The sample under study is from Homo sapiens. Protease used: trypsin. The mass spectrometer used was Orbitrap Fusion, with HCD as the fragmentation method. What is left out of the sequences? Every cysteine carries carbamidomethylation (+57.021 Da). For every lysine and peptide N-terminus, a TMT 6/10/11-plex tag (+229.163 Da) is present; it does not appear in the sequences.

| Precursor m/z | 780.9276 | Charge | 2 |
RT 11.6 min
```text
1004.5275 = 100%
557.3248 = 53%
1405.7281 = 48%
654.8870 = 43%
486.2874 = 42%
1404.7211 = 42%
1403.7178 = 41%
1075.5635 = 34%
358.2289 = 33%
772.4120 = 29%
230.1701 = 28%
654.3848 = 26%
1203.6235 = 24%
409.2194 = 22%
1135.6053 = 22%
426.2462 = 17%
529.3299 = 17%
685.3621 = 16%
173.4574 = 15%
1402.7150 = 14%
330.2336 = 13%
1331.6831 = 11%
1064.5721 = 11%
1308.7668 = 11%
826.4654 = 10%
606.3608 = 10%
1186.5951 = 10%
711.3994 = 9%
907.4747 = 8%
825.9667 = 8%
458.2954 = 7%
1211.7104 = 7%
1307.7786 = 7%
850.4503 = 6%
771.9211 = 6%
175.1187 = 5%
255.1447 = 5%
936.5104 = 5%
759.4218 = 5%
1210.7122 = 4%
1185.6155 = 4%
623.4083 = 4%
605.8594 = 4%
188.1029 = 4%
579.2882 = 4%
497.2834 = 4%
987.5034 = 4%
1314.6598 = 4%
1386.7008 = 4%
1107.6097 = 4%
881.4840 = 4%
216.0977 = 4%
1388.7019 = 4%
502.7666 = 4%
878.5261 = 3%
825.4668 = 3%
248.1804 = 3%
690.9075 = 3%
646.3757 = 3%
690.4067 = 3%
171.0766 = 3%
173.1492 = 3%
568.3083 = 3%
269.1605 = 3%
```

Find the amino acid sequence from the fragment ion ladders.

Neutral precursor mass: 1559.841 Da, from m/z 780.9276 at charge 2+.

y series from the C-terminal end, starting value H2O + H+ (19.018):
y1 175.1187: +156.1009 = R
y(n) 426.2462: +251.1275 = a stretch of undetermined residues
y(n) 497.2834: +71.0372 = A
y(n) 850.4503: +353.1669 = a stretch of undetermined residues
y(n) 907.4747: +57.0244 = G
y(n) 1004.5275: +97.0528 = P
y(n) 1075.5635: +71.0360 = A
y(n) 1203.6235: +128.0600 = Q
How far from the last y ion to MH+? 357.22 = Q with the terminal +229.16

Stepping through the b ions from the N-terminus, beginning from a proton (1.007):
b1 358.2289: +357.2216 = Q with the terminal +229.16
b2 486.2874: +128.0585 = Q
b3 557.3248: +71.0374 = A
b5 711.3994: +154.0746 = a mass that would fit G + P
b7 936.5104: +225.1110 = a mass that would fit P + Q
b8 1064.5721: +128.0617 = Q
b9 1135.6053: +71.0332 = A

Sequence with mass gaps: QQAPG(225.1110 Da)QA(251.1275 Da)R.

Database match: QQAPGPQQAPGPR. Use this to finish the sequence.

Gap 225.1110 -> PQ (225.111)
Gap 251.1275 -> PGP (251.127)
The whole peptide comes to 1559.837 Da, against 1559.841 measured.

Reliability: secure, 99%
Assignments:
175.1187 → y1
426.2462 → y4
497.2834 → y5
850.4503 → y8
907.4747 → y9
1004.5275 → y10
502.7666 → y10++
1075.5635 → y11
1203.6235 → y12
358.2289 → b1
486.2874 → b2
557.3248 → b3
711.3994 → b5
936.5104 → b7
1064.5721 → b8
1135.6053 → b9
255.1447 → y2-NH3
409.2194 → y4-NH3
987.5034 → y10-NH3
1186.5951 → y12-NH3
330.2336 → a1
458.2954 → a2
529.3299 → a3
1107.6097 → a9
771.9211 → prec-H2O++
772.4120 → prec-NH3++
579.2882 → internal-PGPQQA
230.1701 → cleaved tag